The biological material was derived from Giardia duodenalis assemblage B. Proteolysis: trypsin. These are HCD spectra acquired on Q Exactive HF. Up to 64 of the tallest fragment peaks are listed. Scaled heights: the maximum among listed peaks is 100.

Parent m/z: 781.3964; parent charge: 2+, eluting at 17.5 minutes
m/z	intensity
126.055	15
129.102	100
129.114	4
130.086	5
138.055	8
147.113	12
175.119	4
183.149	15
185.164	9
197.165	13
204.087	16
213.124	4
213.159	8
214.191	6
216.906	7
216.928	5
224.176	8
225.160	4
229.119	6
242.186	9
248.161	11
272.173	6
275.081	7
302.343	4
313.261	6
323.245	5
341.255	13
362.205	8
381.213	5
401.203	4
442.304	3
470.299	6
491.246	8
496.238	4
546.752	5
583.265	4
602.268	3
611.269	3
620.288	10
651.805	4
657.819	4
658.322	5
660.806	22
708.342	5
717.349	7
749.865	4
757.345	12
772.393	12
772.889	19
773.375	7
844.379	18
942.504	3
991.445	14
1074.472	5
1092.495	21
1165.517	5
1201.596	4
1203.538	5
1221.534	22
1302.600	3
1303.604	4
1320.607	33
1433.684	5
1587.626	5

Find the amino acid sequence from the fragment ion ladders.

The 2+ precursor ion, m/z 781.3964, has neutral mass 1560.778 Da.

From the C-terminus, the y series, with water plus one proton (19.018) as its origin:
y1 147.113: +128.095 = K
y2 248.161: +101.048 = T
y3 362.205: +114.044 = N
y4 491.246: +129.041 = E
y5 620.288: +129.042 = E
y6 757.345: +137.057 = H
y7 844.379: +87.034 = S
y8 991.445: +147.066 = F
y9 1092.495: +101.050 = T
y10 1221.534: +129.039 = E
y11 1320.607: +99.073 = V
y12 1433.684: +113.077 = L/I
Last y -> MH+ (whole peptide): 128.10 = K

b ladder from the N-terminus, baseline proton = 1.007:
b2 242.186: +241.179 = a gap that could be K + L/I
b3 341.255: +99.069 = V
b4 470.299: +129.044 = E
b? 942.504: +472.205 = a gap that this step does not resolve

Peptide: KIVETFSHEENTK | calculated mass: 1560.778 Da. The steps do not tell L from I, so the letters chosen there are not shown by the ladders.

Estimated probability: 0.99
Interpreted peaks:
  129.102 y1-H2O
  1320.607 y11
  660.806 y11^2+
  1221.534 y10
  1092.495 y9
  772.889 precursor-NH3^2+
  844.379 y7
  991.445 y8
  341.255 b3
  757.345 y6
  147.113 y1
  772.393 precursor-H2O^2+
  248.161 y2
  620.288 y5
  242.186 b2
  185.164 internal IV-CO
  362.205 y3
  213.159 internal IV
  224.176 b2-H2O
  491.246 y4
  717.349 y12^2+
  214.191 a2
  313.261 a3
  229.119 internal VE
  470.299 b4
  1433.684 y12
  323.245 b3-H2O
  130.086 y1-NH3
  658.322 b11^2+ 13C
  708.342 b12^2+
  1203.538 y10-H2O
  546.752 y9^2+
  651.805 y11-H2O^2+
  225.160 b2-NH3
  1303.604 y11-H2O 13C
  657.819 b11^2+
  942.504 b8
  442.304 a4
  1302.600 y11-H2O
  611.269 y10^2+